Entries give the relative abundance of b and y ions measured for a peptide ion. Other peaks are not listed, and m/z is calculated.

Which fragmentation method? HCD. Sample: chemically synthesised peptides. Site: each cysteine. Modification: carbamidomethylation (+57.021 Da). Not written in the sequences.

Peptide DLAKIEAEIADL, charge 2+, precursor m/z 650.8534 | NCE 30
132.102, 36.0 <y1>; 229.118, 27.0 <b2>; 247.129, 66.0 <y2>; 300.155, 18.0 <b3>; 318.166, 12.0 <y3>; 428.250, 7.0 <b4>; 431.250, 4.0 <y4>; 435.732, 13.0 <b8²⁺>
492.274, 4.0 <b9²⁺>; 541.334, 13.0 <b5>; 670.377, 12.0 <b6>; 741.414, 13.0 <b7>; 870.457, 100.0 <b8>; 983.541, 26.0 <b9>; 1054.578, 15.0 <b10>; 1072.589, 7.0 <y10>
1169.605, 16.0 <b11>

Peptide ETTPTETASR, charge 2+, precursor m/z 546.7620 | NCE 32
175.119, 3.0 <y1>; 231.098, 5.0 <b2>; 262.151, 3.0 <y2>; 282.143, 1.0 <y5²⁺>; 333.188, 6.0 <y3>; 381.193, 56.0 <y7²⁺>; 429.198, 1.0 <b4>; 431.717, 11.0 <y8²⁺>
434.236, 23.0 <y4>; 563.278, 24.0 <y5>; 664.326, 35.0 <y6>; 761.379, 100.0 <y7>; 862.427, 17.0 <y8>

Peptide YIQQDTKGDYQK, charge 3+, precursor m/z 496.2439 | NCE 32
147.113, 56.9 <y1>; 275.171, 13.7 <y2>; 277.155, 21.6 <b2>; 369.693, 7.8 <y6²⁺>; 405.213, 7.8 <b3>; 420.217, 35.3 <y7²⁺>; 438.235, 43.1 <y3>; 477.730, 13.7 <y8²⁺>
541.759, 17.7 <y9²⁺>; 553.262, 7.8 <y4>; 605.789, 33.3 <y10²⁺>; 610.283, 100.0 <y5>; 662.331, 31.4 <y11²⁺>; 738.378, 23.5 <y6>; 839.426, 29.4 <y7>; 954.453, 49.0 <y8>
1049.490, 7.8 <b9>; 1082.511, 17.7 <y9>

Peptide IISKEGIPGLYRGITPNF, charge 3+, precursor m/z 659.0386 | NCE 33
166.086, 100.0 <y1>; 227.175, 25.0 <b2>; 280.129, 21.0 <y2>; 314.207, 5.0 <b3>; 377.182, 59.0 <y3>; 442.302, 6.0 <b4>; 478.230, 13.0 <y4>; 571.345, 16.0 <b5>
591.314, 4.0 <y5>; 628.366, 25.0 <b6>; 664.390, 8.0 <b12²⁺>; 692.901, 11.0 <b13²⁺>; 741.451, 46.0 <b7>; 749.443, 28.0 <b14²⁺>; 799.967, 47.0 <b15²⁺>; 804.436, 5.0 <y7>
838.503, 3.0 <b8>; 895.525, 6.0 <b9>; 905.515, 11.0 <b17²⁺>; 967.500, 7.0 <y8>; 1137.605, 3.0 <y10>; 1234.658, 10.0 <y11>

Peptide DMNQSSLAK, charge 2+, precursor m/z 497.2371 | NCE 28
147.113, 12.0 <y1>; 218.150, 15.0 <y2>; 247.075, 27.0 <b2>; 331.234, 5.0 <y3>; 361.118, 7.0 <b3>; 374.203, 13.0 <y7²⁺>; 418.266, 11.0 <y4>; 439.724, 6.0 <y8²⁺>
489.176, 2.0 <b4>; 505.298, 38.0 <y5>; 576.208, 2.0 <b5>; 633.357, 27.0 <y6>; 747.400, 100.0 <y7>

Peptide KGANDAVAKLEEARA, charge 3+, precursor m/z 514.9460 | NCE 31
186.124, 2.1 <b2>; 246.156, 4.2 <y2>; 257.161, 2.1 <b3>; 279.138, 4.2 <b6²⁺>; 317.193, 28.4 <y3>; 344.685, 7.4 <y6²⁺>; 371.204, 1.1 <b4>; 408.732, 25.3 <y7²⁺>
428.238, 2.1 <b9²⁺>; 444.251, 20.0 <y8²⁺>; 446.236, 30.5 <y4>; 484.780, 18.9 <b10²⁺>; 486.231, 16.8 <b5>; 493.785, 5.3 <y9²⁺>; 529.304, 17.9 <y10²⁺>; 549.301, 4.2 <b11²⁺>
557.268, 29.5 <b6>; 575.278, 78.9 <y5>; 586.817, 6.3 <y11²⁺>; 613.822, 3.2 <b12²⁺>; 643.839, 7.4 <y12²⁺>; 656.336, 34.7 <b7>; 679.357, 12.6 <y13²⁺>; 688.362, 94.7 <y6>
707.868, 100.0 <y14²⁺>; 727.373, 46.3 <b8>; 816.457, 22.1 <y7>; 855.468, 12.6 <b9>; 887.495, 23.2 <y8>; 986.563, 5.3 <y9>

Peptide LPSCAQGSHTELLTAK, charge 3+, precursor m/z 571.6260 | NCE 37
147.113, 100.0 <y1>; 211.144, 43.0 <b2>; 218.150, 53.0 <y2>; 298.176, 6.0 <b3>; 319.198, 53.0 <y3>; 432.282, 21.0 <y4>; 456.761, 10.0 <y8²⁺>; 469.711, 4.0 <b9²⁺>
528.788, 14.0 <y10²⁺>; 545.366, 16.0 <y5>; 584.756, 46.0 <b11²⁺>; 592.817, 8.0 <y11²⁺>; 628.336, 19.0 <y12²⁺>; 641.298, 10.0 <b12²⁺>; 674.408, 16.0 <y6>; 708.351, 22.0 <y13²⁺>
751.867, 32.0 <y14²⁺>; 775.456, 31.0 <y7>; 800.393, 10.0 <y15²⁺>; 912.515, 15.0 <y8>; 999.547, 11.0 <y9>; 1056.568, 24.0 <y10>; 1255.664, 9.0 <y12>; 1415.695, 5.0 <y13>

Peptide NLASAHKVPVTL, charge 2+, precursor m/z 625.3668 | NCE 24
132.102, 7.0 <y1>; 228.134, 73.0 <b2>; 233.150, 61.0 <y2>; 299.171, 33.0 <b3>; 386.203, 8.0 <b4>; 397.250, 3.0 <y7²⁺>; 429.271, 96.0 <y4>; 457.241, 4.0 <b5>
459.761, 14.0 <b9²⁺>; 476.285, 15.0 <y9²⁺>; 509.296, 75.0 <b10²⁺>; 511.803, 55.0 <y10²⁺>; 528.339, 12.0 <y5>; 559.819, 73.0 <b11²⁺>; 568.345, 11.0 <y11²⁺>; 656.434, 19.0 <y6>
722.394, 13.0 <b7>; 793.493, 30.0 <y7>; 821.463, 100.0 <b8>; 864.530, 12.0 <y8>; 951.562, 32.0 <y9>; 1017.584, 34.0 <b10>; 1022.599, 30.0 <y10>; 1118.632, 3.0 <b11>

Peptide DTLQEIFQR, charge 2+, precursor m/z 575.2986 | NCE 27
175.119, 16.0 <y1>; 217.082, 37.0 <b2>; 303.178, 18.0 <y2>; 330.166, 11.0 <b3>; 410.719, 11.0 <y6²⁺>; 450.246, 66.0 <y3>; 458.225, 9.0 <b4>; 467.261, 25.0 <y7²⁺>
517.785, 1.0 <y8²⁺>; 563.330, 51.0 <y4>; 587.267, 17.0 <b5>; 692.373, 100.0 <y5>; 700.351, 4.0 <b6>; 820.431, 86.0 <y6>; 847.420, 1.0 <b7>; 933.515, 21.0 <y7>